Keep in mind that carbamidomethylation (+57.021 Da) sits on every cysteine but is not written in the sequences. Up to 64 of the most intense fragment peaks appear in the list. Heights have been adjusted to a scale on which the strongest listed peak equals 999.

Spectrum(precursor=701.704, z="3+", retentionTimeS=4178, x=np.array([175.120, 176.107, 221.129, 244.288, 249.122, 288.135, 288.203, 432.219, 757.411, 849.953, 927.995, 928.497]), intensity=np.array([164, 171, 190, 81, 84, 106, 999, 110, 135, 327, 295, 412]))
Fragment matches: 175.120 = y1, 288.203 = y2, 757.411 = y12^2+, 849.953 = y14^2+, 927.995 = y16^2+, 249.122 = b2, 288.135 = b3-H2O, 221.129 = a2, 928.497 = y16^2+ isotope
Top candidate: FTGVNAAEVLWNRIEDIR
P(correct): 0.90
Modifications: none | Calculated mass: 2102.0909 Da | Matched intensity: 88% | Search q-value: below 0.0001 | From protein: Glutathione synthetase (gshB, Q9ABS9) | Position in protein: 296-313 | Observed mass: 2102.090 Da

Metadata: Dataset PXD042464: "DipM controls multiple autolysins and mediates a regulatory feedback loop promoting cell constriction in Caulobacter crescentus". The sample was prepared from Caulobacter vibrioides. Sample details: strain: NA1000 derivative; material: cells; extract: anti-FLAG co-immunoprecipitation after formaldehyde crosslinking. Peptides were produced with trypsin as the protease. Instrument used: Q Exactive Plus. Fragmentation used: HCD.